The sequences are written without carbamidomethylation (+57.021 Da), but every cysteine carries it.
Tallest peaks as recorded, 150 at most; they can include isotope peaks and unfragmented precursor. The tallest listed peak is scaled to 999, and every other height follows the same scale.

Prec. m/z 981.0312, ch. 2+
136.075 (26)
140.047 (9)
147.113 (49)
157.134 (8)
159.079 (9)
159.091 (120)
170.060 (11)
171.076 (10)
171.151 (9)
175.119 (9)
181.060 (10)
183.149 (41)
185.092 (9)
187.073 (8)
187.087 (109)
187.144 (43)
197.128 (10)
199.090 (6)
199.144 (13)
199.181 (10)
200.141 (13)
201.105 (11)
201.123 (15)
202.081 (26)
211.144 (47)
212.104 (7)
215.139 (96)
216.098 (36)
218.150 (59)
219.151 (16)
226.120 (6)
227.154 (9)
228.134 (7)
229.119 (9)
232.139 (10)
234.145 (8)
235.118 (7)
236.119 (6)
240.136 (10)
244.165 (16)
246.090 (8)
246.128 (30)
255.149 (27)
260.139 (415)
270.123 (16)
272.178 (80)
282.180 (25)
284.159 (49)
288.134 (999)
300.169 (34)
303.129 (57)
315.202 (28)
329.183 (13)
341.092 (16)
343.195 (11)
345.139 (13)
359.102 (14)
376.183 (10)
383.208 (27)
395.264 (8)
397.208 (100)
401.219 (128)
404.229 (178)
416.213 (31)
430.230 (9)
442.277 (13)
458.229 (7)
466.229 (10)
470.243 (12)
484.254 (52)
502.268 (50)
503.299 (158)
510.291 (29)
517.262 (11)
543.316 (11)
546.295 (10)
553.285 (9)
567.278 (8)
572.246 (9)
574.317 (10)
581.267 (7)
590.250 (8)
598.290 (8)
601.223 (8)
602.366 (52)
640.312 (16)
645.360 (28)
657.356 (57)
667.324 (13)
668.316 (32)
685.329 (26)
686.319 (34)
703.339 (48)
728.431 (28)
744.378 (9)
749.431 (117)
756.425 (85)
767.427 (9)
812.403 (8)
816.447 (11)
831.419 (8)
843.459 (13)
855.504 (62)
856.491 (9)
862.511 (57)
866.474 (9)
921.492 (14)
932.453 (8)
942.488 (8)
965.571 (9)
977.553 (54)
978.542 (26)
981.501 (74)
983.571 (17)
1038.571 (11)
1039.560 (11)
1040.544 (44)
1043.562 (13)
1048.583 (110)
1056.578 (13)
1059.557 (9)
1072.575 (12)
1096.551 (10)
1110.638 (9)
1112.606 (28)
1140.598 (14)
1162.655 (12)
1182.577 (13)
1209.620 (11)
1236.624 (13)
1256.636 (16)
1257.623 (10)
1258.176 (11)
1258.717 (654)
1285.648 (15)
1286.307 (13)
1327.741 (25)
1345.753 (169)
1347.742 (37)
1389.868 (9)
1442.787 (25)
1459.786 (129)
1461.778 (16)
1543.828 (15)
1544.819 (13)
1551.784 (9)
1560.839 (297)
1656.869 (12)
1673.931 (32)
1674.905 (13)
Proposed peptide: TWITNSPIADIFVVWAK
How sure: 99%
Modified residues: none
Chemical formula: C95H141N21O24
Monoisotopic mass: 1960.0458 Da
Precursor error: +1.0 ppm
Share of listed intensity explained: 76%
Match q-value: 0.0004
Precursor neutral mass: 1960.048 Da
Residues the ladder does not order: T1-W2, P7-I8
Interpreted peaks:
288.134 → b2
1258.717 → y11
260.139 → a2
1560.839 → y14
404.229 → y3
1345.753 → y12
503.299 → y4
1459.786 → y13
401.219 → b3
159.091 → Imm-W
749.431 → y6
1048.583 → y9
397.208 → internal-PIAD
215.139 → internal-IT
272.178 → internal-WI-CO
218.150 → y2
303.129 → internal-TNS
862.511 → y7
657.356 → internal-PIADIF
977.553 → y8
602.366 → y5
484.254 → b4-H2O
502.268 → b4
147.113 → y1
703.339 → b6
211.144 → internal-PI
187.144 → internal-IT-CO
183.149 → internal-PI-CO
216.098 → internal-TN
686.319 → b6-NH3
300.169 → internal-WI
1673.931 → y15
416.213 → internal-ITNS
510.291 → internal-PIADI
383.208 → b3-H2O
685.329 → b6-H2O
202.081 → internal-NS
282.180 → internal-PIA
1327.741 → y12-H2O
219.151 → y2 isotope
270.123 → b2-H2O
1543.828 → y14-NH3
201.123 → y2-NH3
921.492 → y16-H2O++
200.141 → y2-H2O
329.183 → internal-ITN
1544.819 → y14-NH3 isotope
199.144 → internal-VV
197.128 → internal-IT-H2O
185.092 → internal-SP
229.119 → internal-DI
171.151 → internal-VV-CO
598.290 → b5-H2O
187.073 → internal-AD

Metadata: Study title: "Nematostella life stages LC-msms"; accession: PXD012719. Taxonomy: Nematostella vectensis. Protease: trypsin. Recorded on Q Exactive. Fragment peaks have been charge-reduced to 1+ wherever their charge could be determined.